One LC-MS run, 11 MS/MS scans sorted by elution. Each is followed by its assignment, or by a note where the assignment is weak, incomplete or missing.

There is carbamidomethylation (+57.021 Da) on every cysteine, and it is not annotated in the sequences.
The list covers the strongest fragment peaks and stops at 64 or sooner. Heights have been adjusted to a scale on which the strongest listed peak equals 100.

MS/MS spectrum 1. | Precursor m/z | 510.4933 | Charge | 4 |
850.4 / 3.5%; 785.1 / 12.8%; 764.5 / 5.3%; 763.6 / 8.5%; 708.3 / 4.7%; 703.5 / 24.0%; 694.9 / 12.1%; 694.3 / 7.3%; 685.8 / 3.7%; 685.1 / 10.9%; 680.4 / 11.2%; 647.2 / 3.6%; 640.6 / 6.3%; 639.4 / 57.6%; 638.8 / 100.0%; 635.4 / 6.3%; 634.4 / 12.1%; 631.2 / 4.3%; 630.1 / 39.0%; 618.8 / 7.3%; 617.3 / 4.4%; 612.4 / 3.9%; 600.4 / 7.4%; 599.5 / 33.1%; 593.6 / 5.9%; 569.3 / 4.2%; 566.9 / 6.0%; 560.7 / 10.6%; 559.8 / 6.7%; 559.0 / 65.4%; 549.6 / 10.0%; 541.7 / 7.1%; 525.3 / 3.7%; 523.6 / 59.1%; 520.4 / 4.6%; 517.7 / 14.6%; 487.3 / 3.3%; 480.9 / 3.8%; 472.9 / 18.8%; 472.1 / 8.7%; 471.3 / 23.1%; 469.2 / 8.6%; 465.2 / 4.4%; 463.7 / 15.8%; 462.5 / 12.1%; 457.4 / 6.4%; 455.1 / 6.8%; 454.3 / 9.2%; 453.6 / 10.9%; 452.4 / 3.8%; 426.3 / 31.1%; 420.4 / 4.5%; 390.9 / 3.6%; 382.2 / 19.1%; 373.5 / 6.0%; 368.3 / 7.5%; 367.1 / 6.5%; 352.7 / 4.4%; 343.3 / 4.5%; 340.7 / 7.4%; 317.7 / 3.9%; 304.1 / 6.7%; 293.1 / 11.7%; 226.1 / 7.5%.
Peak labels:
- y9^2+, 472.9
- y11^2+ +AT, 559.0
- y12^2+ +C, 638.8
- y12^3+, 426.3
- y13^2+ +E, 703.5
- y13^3+, 469.2
- y14^2+ +Y, 785.1
- y16^3+ +VQ, 599.5
- b3 +DKV, 343.3
- b4 +Q, 471.3
- b5 +Y, 634.4
- b6^2+ +E, 382.2
- b7^2+ +C, 462.5
- b2-H2O, 226.1
- b4-NH3, 454.3
- b5-NH3, 617.3
- y10^2+ or y14^3+, 523.6
- b4 13C, 472.1
- b5 13C, 635.4
Peptide matches:
1) DKVQYECATGYYTAGGKK	confident
Monoisotopic mass: 2037.9466 Da
Matched intensity: 54%
Bond coverage: 7 of 17

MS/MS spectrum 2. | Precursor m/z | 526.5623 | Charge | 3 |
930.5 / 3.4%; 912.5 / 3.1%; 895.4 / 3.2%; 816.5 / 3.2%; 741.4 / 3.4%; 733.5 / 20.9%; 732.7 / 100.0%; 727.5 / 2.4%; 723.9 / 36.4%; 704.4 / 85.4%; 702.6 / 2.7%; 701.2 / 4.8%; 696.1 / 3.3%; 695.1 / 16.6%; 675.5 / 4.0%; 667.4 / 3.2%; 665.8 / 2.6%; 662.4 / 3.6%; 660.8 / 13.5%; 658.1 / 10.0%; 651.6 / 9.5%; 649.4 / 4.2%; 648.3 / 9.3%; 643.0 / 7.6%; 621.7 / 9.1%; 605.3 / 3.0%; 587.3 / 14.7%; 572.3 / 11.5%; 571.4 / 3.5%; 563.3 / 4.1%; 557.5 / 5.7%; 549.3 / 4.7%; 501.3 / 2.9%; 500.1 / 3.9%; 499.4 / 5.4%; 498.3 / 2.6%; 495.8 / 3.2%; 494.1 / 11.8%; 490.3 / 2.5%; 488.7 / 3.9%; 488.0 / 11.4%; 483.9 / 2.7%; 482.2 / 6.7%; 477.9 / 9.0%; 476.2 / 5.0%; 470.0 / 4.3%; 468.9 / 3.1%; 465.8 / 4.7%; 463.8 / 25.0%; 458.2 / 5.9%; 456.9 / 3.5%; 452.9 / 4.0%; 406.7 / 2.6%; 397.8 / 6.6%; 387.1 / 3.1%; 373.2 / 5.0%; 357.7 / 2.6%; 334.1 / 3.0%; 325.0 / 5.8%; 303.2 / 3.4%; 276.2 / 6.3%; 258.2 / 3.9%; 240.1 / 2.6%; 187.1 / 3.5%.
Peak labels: -
Peptide matches: unassigned

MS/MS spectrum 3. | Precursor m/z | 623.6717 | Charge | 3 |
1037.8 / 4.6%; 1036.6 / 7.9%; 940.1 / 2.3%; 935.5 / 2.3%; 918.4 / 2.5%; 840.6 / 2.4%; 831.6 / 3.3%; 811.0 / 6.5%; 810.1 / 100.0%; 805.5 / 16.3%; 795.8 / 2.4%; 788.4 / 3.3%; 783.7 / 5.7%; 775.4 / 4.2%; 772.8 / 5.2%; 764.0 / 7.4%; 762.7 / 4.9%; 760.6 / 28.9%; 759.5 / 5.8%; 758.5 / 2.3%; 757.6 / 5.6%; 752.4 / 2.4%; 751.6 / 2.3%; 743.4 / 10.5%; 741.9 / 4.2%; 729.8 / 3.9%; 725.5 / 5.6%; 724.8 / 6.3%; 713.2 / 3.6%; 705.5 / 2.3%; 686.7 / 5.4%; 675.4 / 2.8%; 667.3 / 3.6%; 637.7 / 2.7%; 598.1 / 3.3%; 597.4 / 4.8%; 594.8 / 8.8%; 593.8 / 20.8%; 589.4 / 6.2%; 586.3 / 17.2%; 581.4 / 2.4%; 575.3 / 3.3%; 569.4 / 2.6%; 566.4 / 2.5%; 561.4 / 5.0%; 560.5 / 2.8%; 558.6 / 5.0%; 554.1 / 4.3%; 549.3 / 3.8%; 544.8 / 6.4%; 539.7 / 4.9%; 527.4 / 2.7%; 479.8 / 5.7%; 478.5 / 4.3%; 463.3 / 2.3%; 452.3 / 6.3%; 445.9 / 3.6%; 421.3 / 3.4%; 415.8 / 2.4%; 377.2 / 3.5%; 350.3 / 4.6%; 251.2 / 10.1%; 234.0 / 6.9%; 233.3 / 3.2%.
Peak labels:
- y9, 1036.6
- y14^2+, 760.6
- y15^2+ +V, 810.1
- y16^3+ +H, 586.3
- b2 +LH, 251.2
- b3 +V, 350.3
- b4 +A, 421.3
- b7 +GNL, 705.5
- b15^2+, 805.5
- y9 13C, 1037.8
Peptide matches:
1) LHVAGNLKGAYQNNEIK	confident
Monoisotopic mass: 1867.9904 Da
Matched intensity: 44%
Bond coverage: 7 of 16

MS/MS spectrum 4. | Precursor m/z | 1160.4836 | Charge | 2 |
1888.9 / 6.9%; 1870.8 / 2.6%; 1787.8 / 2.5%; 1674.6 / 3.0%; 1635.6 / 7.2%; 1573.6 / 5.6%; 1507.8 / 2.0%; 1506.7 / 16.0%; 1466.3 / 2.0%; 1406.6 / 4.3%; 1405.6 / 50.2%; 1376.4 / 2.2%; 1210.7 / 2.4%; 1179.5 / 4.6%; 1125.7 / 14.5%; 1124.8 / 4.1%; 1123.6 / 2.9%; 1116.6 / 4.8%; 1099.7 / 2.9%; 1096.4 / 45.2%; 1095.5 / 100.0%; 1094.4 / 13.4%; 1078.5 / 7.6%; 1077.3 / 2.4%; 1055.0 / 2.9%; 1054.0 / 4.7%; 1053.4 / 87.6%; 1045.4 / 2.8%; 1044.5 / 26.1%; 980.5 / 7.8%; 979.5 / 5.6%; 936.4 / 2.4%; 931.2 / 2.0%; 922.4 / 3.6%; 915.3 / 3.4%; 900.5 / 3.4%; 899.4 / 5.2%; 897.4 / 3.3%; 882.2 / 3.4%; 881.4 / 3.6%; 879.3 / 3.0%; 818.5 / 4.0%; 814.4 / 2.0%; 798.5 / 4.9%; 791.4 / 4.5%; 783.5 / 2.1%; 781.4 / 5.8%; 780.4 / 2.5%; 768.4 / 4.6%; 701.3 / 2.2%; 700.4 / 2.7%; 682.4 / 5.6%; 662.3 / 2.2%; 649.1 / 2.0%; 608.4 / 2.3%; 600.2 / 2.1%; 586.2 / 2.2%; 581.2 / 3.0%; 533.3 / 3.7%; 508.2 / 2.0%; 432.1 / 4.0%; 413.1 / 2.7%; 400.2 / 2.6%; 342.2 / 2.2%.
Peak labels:
- y3 +PCR, 432.1
- y4 +T, 533.3
- y5 +E, 662.3
- y6 +E, 791.4
- y7 +M, 922.4
- y9 +QE, 1179.5
- y11 +PE, 1405.6
- y12 +T, 1506.7
- y13 +E, 1635.6
- y13^2+, 818.5
- y17^2+, 1053.4
- b7, 814.4
- b8 +T, 915.3
- b15, 1787.8
- b16 +T, 1888.9
- y17-H2O^2+, 1044.5
- b8-H2O, 897.4
- b10-H2O, 1123.6
- b16-H2O, 1870.8
- y11 13C, 1406.6
- y12 13C, 1507.8
Peptide matches:
1) TLPEDEETPEQEMEETPCR	confident
Monoisotopic mass: 2318.9519 Da
Matched intensity: 44%
Bond coverage: 10 of 18

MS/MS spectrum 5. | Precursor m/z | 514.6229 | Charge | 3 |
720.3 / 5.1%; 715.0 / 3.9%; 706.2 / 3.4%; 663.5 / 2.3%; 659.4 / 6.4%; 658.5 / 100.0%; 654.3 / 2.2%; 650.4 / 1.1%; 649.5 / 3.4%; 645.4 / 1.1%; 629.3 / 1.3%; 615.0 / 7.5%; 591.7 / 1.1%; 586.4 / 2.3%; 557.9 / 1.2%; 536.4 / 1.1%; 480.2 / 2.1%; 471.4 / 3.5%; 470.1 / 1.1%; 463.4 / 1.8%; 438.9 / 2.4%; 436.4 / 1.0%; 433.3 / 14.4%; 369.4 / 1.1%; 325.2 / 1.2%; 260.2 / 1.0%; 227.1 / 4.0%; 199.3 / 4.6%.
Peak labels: -
Peptide matches: no confident match

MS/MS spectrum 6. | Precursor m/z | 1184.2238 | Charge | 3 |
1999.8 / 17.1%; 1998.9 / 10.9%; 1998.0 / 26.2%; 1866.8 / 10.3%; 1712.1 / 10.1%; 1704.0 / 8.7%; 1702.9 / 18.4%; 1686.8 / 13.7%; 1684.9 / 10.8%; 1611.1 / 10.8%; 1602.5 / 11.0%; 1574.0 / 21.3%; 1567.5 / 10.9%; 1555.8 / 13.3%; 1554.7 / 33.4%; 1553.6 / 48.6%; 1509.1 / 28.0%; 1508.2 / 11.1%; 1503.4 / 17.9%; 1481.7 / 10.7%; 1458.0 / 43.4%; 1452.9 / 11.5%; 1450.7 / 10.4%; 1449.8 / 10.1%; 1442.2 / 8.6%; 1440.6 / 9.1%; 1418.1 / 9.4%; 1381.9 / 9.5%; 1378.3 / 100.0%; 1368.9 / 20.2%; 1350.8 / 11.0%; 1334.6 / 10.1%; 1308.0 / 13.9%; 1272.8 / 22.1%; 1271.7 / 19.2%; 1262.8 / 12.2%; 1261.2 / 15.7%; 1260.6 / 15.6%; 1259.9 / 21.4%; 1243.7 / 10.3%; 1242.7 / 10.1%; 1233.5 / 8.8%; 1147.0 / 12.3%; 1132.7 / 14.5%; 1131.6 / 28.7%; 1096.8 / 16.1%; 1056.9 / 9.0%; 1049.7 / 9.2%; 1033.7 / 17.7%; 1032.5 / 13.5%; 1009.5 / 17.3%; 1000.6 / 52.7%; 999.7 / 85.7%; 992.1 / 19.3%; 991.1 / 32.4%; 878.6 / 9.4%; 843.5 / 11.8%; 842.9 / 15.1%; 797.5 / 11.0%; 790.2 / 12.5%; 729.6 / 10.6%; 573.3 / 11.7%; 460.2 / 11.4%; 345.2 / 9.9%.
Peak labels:
- y8, 790.2
- y9^2+ +E, 460.2
- y10 +L, 1032.5
- y11 +V, 1131.6
- y16, 1684.9
- y16^2+, 842.9
- y19 +PTD, 1998.0
- y19^2+, 999.7
- y24^2+, 1271.7
- y27^2+ +CPD, 1458.0
- y28^2+ +T, 1508.2
- y29^2+ +M, 1574.0
- y29^3+, 1049.7
- y31^2+ +IY, 1712.1
- b6, 797.5
- b8 +PD, 1009.5
- b12, 1440.6
- b13 +I, 1553.6
- b16 +PTD, 1866.8
- b20^2+, 1147.0
- b28^2+, 1567.5
- b29^2+ +S, 1611.1
- y12-NH3, 1242.7
- y24-H2O^2+, 1262.8
- y12 or b22^2+, 1259.9
- b31^2+ or y31-H2O^2+, 1702.9
- y11 13C, 1132.7
- b13 13C, 1554.7
- y19 13C, 1998.9
Peptide matches:
1) KIYMTCPDCPSSIPTDSSNHQVLEAATESLAK	confident
Monoisotopic mass: 3549.6426 Da
Matched intensity: 48%
Bond coverage: 16 of 31

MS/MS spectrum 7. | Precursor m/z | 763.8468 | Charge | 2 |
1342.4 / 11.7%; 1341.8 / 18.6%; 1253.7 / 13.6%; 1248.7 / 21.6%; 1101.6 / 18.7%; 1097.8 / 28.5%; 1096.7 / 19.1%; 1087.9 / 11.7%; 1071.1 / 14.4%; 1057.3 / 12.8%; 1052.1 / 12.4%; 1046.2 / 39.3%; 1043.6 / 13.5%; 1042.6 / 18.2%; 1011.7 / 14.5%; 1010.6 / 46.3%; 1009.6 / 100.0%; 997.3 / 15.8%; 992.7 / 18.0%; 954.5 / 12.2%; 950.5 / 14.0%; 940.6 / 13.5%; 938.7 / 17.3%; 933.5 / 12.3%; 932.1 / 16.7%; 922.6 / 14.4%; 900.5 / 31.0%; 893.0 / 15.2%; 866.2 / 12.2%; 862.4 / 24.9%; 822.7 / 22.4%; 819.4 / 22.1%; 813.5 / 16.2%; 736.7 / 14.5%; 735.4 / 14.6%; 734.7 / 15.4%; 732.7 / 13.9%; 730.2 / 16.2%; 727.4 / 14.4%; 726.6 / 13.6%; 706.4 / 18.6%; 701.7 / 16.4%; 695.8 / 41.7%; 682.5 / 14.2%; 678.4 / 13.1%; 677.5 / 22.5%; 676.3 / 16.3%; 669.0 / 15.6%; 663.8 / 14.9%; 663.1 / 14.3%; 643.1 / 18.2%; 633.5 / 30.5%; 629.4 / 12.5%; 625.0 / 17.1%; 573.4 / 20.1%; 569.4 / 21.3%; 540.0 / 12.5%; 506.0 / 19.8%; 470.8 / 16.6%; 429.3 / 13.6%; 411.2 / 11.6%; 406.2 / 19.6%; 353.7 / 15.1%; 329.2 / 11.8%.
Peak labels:
- y4, 406.2
- y5 +Y, 569.4
- y6 +L, 682.5
- y7 +M, 813.5
- y8 +S, 900.5
- y10 +NS, 1101.6
- y11 +F, 1248.7
- y11^2+, 625.0
Peptide matches:
1) YDFNSSMLYSTAK	fairly confident
Monoisotopic mass: 1525.6759 Da
Matched intensity: 13%
Bond coverage: 7 of 12

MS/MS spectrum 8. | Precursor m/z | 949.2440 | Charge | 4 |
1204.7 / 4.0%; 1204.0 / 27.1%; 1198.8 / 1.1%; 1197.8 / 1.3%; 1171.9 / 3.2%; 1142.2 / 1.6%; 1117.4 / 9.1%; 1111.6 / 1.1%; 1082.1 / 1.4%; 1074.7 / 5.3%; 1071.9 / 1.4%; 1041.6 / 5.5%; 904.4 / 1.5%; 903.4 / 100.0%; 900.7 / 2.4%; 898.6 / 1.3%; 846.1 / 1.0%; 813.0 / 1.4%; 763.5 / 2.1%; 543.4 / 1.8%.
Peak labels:
- b12, 1204.7
- b9 or b18^2+, 903.4
Peptide matches:
1) [+42.0106]-MGVQAGLFGMLGFLGVALGGSPALRWYRTSCHLTK	tentative

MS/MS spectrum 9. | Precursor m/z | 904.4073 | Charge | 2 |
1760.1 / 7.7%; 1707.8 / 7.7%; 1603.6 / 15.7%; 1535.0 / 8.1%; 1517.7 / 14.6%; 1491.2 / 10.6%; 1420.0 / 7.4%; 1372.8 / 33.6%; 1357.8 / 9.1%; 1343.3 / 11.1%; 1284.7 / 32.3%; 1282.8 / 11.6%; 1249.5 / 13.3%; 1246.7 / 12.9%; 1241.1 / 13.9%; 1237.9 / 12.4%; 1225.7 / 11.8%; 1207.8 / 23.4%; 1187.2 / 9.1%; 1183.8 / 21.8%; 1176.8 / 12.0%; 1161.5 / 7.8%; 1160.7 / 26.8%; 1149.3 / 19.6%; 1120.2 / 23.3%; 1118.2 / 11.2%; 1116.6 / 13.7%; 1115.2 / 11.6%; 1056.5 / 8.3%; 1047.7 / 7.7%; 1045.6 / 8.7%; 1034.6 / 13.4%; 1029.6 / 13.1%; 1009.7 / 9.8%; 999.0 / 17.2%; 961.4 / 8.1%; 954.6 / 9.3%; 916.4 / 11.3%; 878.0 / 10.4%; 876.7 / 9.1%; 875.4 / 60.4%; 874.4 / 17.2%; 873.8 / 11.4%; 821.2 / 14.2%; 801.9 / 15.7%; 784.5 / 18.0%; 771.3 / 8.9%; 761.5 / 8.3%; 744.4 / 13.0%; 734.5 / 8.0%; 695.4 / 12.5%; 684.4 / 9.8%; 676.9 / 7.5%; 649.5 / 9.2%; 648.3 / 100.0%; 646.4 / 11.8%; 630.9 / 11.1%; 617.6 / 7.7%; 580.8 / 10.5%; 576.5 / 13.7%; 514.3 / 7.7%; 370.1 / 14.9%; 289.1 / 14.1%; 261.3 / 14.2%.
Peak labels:
- y5, 648.3
- y6 +L, 761.5
- y7 +L, 874.4
- y8 +S, 961.4
- y10 +TY, 1225.7
- y11 +F, 1372.8
- b2 +CQ, 289.1
- b5 +FFT, 684.4
- b8 +YSL, 1047.7
- b9 +L, 1160.7
- y6-NH3, 744.4
- b7-H2O, 916.4
- b8-H2O, 1029.6
- a2, 261.3
- y5 13C, 649.5
- b9 13C, 1161.5
Peptide matches:
1) CQFFTYSLLPEDCK	confident
Monoisotopic mass: 1806.7957 Da
Matched intensity: 32%
Bond coverage: 8 of 13

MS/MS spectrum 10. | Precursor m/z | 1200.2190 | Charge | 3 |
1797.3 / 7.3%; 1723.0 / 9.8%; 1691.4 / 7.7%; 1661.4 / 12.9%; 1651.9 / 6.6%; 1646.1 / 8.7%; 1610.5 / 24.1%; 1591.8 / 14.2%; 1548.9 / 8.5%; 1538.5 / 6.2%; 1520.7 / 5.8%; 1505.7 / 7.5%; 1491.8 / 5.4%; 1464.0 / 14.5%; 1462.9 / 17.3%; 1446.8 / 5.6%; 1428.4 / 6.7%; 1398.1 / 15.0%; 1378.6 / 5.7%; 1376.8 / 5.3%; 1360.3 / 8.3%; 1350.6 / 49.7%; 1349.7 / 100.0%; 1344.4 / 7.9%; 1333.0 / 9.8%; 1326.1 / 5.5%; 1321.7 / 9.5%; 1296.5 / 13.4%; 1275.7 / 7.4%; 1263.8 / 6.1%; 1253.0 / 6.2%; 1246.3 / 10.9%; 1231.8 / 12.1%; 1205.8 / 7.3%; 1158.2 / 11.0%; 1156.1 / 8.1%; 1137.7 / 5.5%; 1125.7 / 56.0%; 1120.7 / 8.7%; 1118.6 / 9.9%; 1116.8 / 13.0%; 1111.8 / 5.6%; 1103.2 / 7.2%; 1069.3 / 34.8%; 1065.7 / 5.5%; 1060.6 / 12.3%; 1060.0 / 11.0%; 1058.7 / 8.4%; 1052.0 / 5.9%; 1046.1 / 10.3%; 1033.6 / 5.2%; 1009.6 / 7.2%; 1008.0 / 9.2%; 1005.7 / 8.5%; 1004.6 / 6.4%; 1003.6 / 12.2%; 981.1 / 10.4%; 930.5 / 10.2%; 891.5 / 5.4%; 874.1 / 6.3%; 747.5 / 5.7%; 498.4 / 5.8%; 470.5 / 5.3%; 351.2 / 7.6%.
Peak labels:
- y8, 1009.6
- y9 +Q, 1137.7
- y11 +PD, 1349.7
- y12 +L, 1462.9
- y13 +E, 1591.8
- y14 +M, 1723.0
- b8, 1003.6
- b9 +D, 1118.6
- b13, 1548.9
- b18^2+, 1069.3
- b19^2+ +L, 1125.7
- b21^2+ +PD, 1231.8
- b28^2+, 1691.4
- y9-NH3, 1120.7
- b18-H2O^2+, 1060.0
- b19-H2O^2+, 1116.8
- y11 13C, 1350.6
- y12 13C, 1464.0
Peptide matches:
1) MRKDDIMLDEGMLQSLMELPDQYNYGMYAK	fairly confident
Monoisotopic mass: 3597.6322 Da
Matched intensity: 51%
Bond coverage: 10 of 29

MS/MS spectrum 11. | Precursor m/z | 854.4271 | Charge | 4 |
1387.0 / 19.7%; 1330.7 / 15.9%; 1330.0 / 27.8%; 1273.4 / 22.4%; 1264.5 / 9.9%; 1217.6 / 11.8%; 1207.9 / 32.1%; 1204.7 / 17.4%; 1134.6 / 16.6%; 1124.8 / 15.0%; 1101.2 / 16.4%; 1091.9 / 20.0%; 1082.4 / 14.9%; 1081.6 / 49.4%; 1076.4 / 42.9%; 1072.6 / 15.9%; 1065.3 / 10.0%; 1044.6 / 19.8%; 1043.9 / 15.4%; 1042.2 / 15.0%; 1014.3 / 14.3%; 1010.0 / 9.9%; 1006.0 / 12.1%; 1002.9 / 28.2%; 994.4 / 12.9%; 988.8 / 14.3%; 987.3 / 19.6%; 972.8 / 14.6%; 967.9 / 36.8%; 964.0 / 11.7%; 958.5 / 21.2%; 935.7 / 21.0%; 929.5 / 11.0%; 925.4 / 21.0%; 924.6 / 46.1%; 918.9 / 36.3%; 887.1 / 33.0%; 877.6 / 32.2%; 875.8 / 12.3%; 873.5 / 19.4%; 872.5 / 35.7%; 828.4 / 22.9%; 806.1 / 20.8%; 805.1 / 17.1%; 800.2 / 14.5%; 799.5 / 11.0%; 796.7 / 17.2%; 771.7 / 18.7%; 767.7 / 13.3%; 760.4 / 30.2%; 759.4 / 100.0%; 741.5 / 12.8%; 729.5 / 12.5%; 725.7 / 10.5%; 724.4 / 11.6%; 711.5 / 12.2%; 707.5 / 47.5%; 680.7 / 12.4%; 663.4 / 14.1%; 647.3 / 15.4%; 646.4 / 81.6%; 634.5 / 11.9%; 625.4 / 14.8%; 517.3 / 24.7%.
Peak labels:
- y6, 646.4
- y7 +I, 759.4
- y11, 1204.7
- y19^2+, 1043.9
- b20^2+, 1134.6
- b21^2+ +F, 1207.9
- b22^2+ +L, 1264.5
- y7-H2O, 741.5
- y6 13C, 647.3
- y7 13C, 760.4
Peptide matches:
1) QSTGLM[+15.9949]EYCLEVIKENDPSGFLQISDALIK	fairly confident
Monoisotopic mass: 3413.6735 Da
Matched intensity: 23%
Bond coverage: 7 of 29

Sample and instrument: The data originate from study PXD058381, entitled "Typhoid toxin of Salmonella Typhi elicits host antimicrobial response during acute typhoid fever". Organism(s): Homo sapiens. Conditions of this sample: material: blood plasma, immunodepleted of 14 abundant proteins. The sample was digested using trypsin. MS/MS on LTQ Orbitrap Elite, fragmentation by CID. The fragment scans are low resolution (about ±0.5 m/z).